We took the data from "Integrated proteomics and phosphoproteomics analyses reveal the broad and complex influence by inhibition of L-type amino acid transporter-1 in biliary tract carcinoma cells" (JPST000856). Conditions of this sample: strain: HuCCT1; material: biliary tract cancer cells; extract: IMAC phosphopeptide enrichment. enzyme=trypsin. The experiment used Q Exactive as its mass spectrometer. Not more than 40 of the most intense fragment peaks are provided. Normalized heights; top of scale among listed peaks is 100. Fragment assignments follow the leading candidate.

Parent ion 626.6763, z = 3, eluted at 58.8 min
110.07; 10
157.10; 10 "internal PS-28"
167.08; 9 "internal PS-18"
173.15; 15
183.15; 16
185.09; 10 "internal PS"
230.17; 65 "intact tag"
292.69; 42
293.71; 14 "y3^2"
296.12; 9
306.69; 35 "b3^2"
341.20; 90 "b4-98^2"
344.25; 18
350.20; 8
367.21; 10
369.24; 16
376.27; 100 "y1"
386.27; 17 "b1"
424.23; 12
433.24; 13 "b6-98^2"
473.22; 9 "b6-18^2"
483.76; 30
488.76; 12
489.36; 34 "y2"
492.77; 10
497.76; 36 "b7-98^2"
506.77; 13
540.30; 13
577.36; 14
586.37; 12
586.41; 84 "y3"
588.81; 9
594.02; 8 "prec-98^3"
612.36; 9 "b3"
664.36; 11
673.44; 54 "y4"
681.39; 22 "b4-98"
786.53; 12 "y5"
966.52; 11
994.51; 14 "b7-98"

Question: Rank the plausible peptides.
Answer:
#1 (tmt)-RPES(ph)PSEISPIK(tmt) - 0.95
#2 (tmt)-RPESPS(ph)EISPIK(tmt) - 0.05